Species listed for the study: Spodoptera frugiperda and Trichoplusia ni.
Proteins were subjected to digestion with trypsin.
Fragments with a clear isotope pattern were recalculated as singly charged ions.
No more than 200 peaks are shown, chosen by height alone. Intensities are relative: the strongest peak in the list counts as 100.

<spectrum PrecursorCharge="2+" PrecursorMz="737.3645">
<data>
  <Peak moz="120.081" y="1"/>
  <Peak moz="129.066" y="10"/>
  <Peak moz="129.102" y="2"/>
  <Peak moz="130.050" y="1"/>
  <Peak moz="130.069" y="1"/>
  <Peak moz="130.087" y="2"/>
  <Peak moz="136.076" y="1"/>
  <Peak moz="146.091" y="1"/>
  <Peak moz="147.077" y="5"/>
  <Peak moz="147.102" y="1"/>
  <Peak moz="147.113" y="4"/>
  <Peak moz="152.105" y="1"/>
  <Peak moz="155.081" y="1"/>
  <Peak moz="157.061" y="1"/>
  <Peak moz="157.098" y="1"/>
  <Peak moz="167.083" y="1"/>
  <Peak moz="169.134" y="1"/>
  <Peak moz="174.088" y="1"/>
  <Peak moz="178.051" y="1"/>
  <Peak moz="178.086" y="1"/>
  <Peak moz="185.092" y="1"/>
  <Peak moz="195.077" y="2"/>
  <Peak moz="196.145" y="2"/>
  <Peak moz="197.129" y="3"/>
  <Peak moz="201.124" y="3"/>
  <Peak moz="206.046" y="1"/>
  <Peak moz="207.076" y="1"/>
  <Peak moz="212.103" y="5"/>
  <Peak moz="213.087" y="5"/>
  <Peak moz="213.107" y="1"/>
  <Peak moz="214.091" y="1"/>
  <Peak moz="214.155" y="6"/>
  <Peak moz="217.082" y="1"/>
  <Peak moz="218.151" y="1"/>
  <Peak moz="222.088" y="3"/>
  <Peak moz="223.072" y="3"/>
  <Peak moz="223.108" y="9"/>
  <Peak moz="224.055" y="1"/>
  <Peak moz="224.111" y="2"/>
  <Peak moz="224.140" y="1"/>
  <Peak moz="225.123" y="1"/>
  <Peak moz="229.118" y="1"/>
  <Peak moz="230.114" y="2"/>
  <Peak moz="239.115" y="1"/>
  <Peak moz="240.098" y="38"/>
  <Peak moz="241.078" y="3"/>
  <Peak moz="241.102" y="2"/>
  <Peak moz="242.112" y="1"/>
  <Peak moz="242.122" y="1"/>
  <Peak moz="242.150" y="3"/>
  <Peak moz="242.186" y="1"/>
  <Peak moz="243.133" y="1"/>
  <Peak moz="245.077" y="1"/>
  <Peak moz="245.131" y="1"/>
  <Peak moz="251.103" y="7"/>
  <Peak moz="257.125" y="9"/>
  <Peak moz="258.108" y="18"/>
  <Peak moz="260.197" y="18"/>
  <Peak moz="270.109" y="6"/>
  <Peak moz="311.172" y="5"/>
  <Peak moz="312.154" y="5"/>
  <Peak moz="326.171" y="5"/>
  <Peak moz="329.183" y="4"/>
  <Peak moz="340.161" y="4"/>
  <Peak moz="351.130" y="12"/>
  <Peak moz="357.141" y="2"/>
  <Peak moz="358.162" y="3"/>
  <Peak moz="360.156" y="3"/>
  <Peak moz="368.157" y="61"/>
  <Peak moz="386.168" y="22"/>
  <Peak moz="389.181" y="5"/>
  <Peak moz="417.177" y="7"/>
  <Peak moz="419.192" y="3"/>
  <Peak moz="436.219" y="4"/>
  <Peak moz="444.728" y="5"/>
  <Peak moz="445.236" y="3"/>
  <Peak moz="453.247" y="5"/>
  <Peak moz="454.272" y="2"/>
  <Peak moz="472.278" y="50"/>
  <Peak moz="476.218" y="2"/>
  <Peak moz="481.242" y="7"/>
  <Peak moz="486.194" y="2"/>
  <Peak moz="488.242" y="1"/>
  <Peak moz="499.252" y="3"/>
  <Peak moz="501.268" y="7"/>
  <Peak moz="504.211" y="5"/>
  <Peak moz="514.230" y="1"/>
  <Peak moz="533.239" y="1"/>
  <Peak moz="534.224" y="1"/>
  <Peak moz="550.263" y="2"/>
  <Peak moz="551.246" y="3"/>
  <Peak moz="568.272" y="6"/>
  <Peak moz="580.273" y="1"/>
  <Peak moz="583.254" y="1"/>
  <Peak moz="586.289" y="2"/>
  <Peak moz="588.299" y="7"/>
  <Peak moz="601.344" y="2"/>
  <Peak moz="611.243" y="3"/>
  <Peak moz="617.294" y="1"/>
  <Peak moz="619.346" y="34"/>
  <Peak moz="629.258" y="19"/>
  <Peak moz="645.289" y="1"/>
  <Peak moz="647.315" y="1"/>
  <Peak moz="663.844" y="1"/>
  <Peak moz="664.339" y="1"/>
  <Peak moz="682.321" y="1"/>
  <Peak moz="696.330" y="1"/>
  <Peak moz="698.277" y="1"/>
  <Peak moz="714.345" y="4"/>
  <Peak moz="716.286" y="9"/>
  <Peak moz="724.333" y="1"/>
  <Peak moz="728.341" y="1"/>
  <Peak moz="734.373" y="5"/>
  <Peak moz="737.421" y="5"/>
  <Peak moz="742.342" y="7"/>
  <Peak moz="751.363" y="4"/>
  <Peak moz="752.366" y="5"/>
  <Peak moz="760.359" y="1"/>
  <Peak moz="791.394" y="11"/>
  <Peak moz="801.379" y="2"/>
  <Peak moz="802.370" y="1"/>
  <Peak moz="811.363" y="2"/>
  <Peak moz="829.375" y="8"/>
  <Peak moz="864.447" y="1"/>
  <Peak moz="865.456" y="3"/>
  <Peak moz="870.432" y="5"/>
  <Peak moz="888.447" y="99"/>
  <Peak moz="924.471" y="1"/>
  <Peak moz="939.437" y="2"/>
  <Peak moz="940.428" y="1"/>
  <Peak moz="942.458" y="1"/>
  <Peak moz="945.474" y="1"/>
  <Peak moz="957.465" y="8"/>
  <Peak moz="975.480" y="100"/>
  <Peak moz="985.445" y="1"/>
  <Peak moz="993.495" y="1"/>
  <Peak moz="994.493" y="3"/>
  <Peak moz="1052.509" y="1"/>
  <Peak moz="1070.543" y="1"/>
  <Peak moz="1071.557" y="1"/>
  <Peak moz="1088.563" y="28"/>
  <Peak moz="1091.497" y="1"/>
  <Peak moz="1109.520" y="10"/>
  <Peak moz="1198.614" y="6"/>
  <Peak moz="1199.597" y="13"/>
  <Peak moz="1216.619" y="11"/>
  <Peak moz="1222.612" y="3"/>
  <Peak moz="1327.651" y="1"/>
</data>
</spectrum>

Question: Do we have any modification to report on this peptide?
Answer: Nope.

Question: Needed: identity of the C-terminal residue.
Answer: It is lysine (K).

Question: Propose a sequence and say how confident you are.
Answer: EQQISPGDFPDIK (prob. 99%)

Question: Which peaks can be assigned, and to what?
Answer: 147.11 [y1], 260.20 [y2], 472.28 [y4], 619.35 [y5], 734.37 [y6], 791.39 [y7], 888.45 [y8], 444.73 [y8++], 975.48 [y9], 488.24 [y9++], 1088.56 [y10], 1216.62 [y11], 258.11 [b2], 386.17 [b3], 499.25 [b4], 586.29 [b5], 129.10 [y1-H2O], 130.09 [y1-NH3], 242.19 [y2-H2O], 870.43 [y8-H2O], 957.47 [y9-H2O], 1070.54 [y10-H2O], 1198.61 [y11-H2O], 1199.60 [y11-NH3], 1327.65 [y12-NH3], 663.84 [y12-H2O++], 240.10 [b2-H2O], 368.16 [b3-H2O], 481.24 [b4-H2O], 568.27 [b5-H2O], 230.11 [a2], 155.08 [PG internal], 157.10 [SP-CO internal], 167.08 [SP-H2O internal], 185.09 [SP internal], 201.12 [IS internal], 213.09 [PD internal], 214.16 [QI-CO internal], 229.12 [DI internal], 242.11 [SPG internal], 242.15 [QI internal], 245.13 [FP internal], 257.13 [QQ internal], 270.11 [PGD internal], 311.17 [QIS-H2O internal], 326.17 [PDI internal], 329.18 [QIS internal], 357.14 [SPGD internal], 360.16 [DFP internal], 417.18 [PGDF internal], 514.23 [PGDFP internal], 629.26 [PGDFPD internal], 120.08 [F immonium], 214.09 [PD internal M+1], 241.10 [b2-H2O M+1], 664.34 [y12-H2O++ M+1]